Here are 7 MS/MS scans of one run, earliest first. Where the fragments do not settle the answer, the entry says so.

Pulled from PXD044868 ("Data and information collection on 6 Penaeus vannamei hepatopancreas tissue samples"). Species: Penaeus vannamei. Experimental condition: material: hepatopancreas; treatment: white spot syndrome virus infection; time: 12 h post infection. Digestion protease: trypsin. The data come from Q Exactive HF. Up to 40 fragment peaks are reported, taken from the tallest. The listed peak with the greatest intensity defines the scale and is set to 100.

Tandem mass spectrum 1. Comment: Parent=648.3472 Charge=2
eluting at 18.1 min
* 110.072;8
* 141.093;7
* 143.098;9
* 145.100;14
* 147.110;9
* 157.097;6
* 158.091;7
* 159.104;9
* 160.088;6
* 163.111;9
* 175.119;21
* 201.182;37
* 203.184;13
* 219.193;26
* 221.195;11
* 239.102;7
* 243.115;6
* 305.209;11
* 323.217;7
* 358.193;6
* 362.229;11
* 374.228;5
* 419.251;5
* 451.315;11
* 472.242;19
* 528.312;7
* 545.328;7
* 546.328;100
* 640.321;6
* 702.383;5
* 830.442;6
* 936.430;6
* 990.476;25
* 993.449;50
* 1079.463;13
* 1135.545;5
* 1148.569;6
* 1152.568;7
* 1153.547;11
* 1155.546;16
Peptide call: (itraq8)-C(cam)QLQNTAR via the M+1 peak 75%
Annotation: {"y(1)-NH3": 158.091, "y(1)": 175.119, "y(6)": 702.383, "y(7)": 830.442}

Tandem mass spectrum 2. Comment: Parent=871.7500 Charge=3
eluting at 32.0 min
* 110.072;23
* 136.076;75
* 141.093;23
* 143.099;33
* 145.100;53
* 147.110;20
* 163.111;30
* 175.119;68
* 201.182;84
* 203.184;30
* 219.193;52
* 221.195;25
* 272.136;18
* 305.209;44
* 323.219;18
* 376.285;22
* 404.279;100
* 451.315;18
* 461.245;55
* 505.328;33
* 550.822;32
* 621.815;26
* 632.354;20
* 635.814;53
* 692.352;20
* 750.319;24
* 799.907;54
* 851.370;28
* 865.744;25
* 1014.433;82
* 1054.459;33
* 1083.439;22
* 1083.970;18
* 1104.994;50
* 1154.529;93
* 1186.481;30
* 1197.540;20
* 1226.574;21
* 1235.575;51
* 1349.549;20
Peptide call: (itraq8)-VTPVRNEYYGDYTC(cam)EATNR via the M+1 peak 99%
Annotation: {"Imm-Y": 136.076, "y(1)": 175.119, "y(2)-NH3": 272.136, "a(1)": 376.285, "b(1)": 404.279, "y(4)": 461.245, "b(2)": 505.328, "b(7)^2": 550.822, "b(8)^2": 632.354, "y(6)": 750.319, "b(11)^2": 799.907, "y(7)": 851.370, "prec-NH3^3": 865.744, "y(8)": 1014.433, "y(17)^2": 1054.459, "y(18)^2": 1104.994, "y(10)": 1186.481, "y(11)": 1349.549}

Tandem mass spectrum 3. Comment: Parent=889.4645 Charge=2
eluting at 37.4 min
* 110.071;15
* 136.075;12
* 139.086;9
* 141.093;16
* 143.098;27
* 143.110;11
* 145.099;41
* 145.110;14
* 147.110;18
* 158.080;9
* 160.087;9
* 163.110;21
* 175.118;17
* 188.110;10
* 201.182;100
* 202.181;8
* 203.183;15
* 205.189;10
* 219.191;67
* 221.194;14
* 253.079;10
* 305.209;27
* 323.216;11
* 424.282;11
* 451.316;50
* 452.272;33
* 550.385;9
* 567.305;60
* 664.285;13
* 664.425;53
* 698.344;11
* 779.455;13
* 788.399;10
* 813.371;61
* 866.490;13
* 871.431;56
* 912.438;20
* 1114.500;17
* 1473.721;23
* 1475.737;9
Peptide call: (itraq8)-FDMDVSN(deam)NVK(itraq8) 99%
Annotation: {"whole tag": 305.209, "a(1)": 424.282, "y(1)": 451.316, "y(2)": 550.385, "b(2)": 567.305, "y(3)": 664.425, "b(3)": 698.344, "y(4)": 779.455, "b(4)": 813.371, "y(5)": 866.490, "b(5)": 912.438, "b(7)": 1114.500}

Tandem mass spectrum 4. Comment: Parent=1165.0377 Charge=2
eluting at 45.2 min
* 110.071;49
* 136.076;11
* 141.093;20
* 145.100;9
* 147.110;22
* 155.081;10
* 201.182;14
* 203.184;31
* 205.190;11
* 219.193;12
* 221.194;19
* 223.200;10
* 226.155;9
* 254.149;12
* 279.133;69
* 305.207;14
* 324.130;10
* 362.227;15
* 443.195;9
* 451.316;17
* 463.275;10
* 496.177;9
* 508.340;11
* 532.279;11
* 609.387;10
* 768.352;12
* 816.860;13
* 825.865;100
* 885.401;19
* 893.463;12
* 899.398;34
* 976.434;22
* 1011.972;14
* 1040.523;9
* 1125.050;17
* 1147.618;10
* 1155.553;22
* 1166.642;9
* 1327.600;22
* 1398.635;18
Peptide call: (itraq8)-GTGSGGTAFDGDAHDFPGVPY 99%
Annotation: {"Imm-H": 110.071, "Imm-Y": 136.076, "int PG": 155.081, "int PGV": 254.149, "y(2)": 279.133, "int DAH": 324.130, "b(2)": 463.275, "y(5)": 532.279, "b(14)^2": 768.352, "b(15)-H2O^2": 816.860, "b(15)^2": 825.865, "b(8)": 893.463, "b(16)^2": 899.398, "b(18)^2": 976.434, "b(9)": 1040.523, "b(10)": 1155.553, "b(12)": 1327.600, "b(13)": 1398.635}

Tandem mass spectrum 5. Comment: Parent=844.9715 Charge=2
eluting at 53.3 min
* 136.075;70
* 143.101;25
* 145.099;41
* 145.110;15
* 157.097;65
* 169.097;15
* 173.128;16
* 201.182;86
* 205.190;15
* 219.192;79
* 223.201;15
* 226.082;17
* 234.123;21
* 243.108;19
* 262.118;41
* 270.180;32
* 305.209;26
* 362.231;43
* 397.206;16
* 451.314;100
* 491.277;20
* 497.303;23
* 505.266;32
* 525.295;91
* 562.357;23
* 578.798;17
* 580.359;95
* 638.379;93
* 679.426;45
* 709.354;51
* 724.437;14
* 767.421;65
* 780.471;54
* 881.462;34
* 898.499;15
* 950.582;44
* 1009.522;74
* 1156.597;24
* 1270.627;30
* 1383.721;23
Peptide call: (itraq8)-GELSSWPELLPR via the M+1 peak 55% or (itraq8)-RTFANSC(cam)PK(itraq8) 5%
Annotation (top candidate): {"b(1)": 362.231, "b(2)": 491.277, "y(6)": 724.437}

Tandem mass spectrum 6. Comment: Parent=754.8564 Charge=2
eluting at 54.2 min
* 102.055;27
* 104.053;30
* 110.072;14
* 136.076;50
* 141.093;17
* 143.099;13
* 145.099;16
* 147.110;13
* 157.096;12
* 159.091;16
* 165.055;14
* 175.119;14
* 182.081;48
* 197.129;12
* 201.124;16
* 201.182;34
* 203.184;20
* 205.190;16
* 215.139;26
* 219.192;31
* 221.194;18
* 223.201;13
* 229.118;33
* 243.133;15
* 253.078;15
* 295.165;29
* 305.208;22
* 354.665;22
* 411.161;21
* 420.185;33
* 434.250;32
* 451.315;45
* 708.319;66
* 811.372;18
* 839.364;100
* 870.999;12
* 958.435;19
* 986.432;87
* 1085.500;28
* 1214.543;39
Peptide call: (itraq8)-EC(cam)NMFVELY 99%
Annotation: {"Imm-E": 102.055, "Imm-M": 104.053, "Imm-Y": 136.076, "y(1)": 182.081, "int VE-CO": 201.124, "int EL-CO": 215.139, "int VE": 229.118, "int EL": 243.133, "y(2)": 295.165, "b(1)": 434.250, "b(3)": 708.319, "a(4)": 811.372, "b(4)": 839.364, "a(5)": 958.435, "b(5)": 986.432, "b(6)": 1085.500, "b(7)": 1214.543}

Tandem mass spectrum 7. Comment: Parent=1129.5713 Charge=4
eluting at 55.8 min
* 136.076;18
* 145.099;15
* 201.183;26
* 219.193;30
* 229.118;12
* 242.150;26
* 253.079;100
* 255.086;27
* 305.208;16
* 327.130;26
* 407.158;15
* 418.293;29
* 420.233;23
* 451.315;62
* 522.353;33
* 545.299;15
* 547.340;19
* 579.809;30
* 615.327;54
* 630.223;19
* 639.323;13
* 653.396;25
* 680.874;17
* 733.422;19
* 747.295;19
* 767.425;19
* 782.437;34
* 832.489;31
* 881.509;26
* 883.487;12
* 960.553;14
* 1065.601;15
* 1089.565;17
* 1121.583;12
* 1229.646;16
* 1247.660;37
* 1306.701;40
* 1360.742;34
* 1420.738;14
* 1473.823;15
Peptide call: (itraq8)-LEWVQESAILQYDVVNGVDADSSGDVNPNDVVEMAK(itraq8) via the M+1 peak 60% or (itraq8)-LEWVQESAILQYDVVN(deam)GVDADSSGDVNPNDVVEMAK(itraq8) 25%
Annotation (top candidate): {"Imm-Y": 136.076, "int VE": 229.118, "int LQ": 242.150, "int PND": 327.130, "int QYD": 407.158, "b(1)": 418.293, "y(1)": 451.315, "y(2)": 522.353, "b(2)": 547.340, "y(3)": 653.396, "b(3)": 733.422, "y(4)": 782.437, "b(4)": 832.489, "y(5)": 881.509, "b(5)": 960.553, "b(8)-H2O": 1229.646, "b(8)": 1247.660, "y(9)": 1306.701, "b(9)": 1360.742, "y(10)": 1420.738, "b(10)": 1473.823}